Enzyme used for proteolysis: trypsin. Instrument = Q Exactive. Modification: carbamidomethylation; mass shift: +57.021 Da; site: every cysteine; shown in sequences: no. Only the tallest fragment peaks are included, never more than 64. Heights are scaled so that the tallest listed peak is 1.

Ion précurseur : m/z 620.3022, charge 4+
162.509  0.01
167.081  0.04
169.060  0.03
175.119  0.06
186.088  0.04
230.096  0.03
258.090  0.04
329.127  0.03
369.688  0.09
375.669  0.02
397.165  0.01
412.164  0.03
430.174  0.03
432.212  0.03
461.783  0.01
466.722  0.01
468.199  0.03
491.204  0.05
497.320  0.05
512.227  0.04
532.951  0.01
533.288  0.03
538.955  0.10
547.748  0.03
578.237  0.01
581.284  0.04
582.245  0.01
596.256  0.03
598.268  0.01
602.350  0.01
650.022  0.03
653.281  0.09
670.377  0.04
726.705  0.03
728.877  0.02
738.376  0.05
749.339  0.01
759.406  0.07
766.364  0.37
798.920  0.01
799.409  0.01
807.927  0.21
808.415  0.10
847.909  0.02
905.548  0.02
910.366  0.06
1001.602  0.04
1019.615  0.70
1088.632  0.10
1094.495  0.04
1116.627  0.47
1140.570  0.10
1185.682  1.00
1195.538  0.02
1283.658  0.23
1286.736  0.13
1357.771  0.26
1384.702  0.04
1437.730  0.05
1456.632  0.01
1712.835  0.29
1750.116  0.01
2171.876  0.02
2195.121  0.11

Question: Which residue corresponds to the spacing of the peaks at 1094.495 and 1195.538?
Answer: Gap 101.043: threonine (T), residue mass 101.048.

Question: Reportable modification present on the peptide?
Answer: Yes, the peptide has phosphorylation on S13.

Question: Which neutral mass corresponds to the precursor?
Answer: The value is 2477.180 Da, the product of (m/z − 1.00728) and 4.

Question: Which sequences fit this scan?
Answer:
* GQCVHALPCATPS[+79.9663]PPTARPPKR [99%]

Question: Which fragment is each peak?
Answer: 169.060 (b(2)-NH3), 175.119 (y(1)), 186.088 (b(2)), 230.096 (internal PC-CO), 258.090 (internal PC), 329.127 (internal PCA), 397.165 (internal CVH), 430.174 (internal PCAT), 432.212 (b(8)^2), 461.783 (y(8)^2), 468.199 (internal CVHA), 497.320 (y(4)), 512.227 (b(9)^2), 547.748 (b(10)^2), 582.245 (b(5)), 598.268 (b(11)^2), 653.281 (b(6)), 738.376 (a(7)), 749.339 (b(7)-NH3), 759.406 (y(14)-H3PO4^2), 766.364 (b(7)), 807.927 (y(15)-H3PO4^2), 847.909 (y(15)-H2O^2), 1001.602 (y(9)-H2O), 1019.615 (y(9)), 1088.632 (y(10)-H3PO4), 1094.495 (b(10)), 1185.682 (y(11)-H3PO4), 1195.538 (b(11)), 1283.658 (y(11)), 1286.736 (y(12)-H3PO4), 1357.771 (y(13)-H3PO4), 1384.702 (y(12)), 1437.730 (y(13)-H2O), 1712.835 (y(15)), 2195.121 (y(20)-H3PO4)

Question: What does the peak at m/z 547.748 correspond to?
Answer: The annotation at m/z 547.748 is b(10)^2, which stands for the first 10 residues (GQCVHALPCA), charge 2+.

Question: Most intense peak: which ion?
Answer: m/z 1185.682 is due to y(11)-H3PO4, that is, the last 11 residues (PSPPTARPPKR), charge 1+ after loss of phosphoric acid.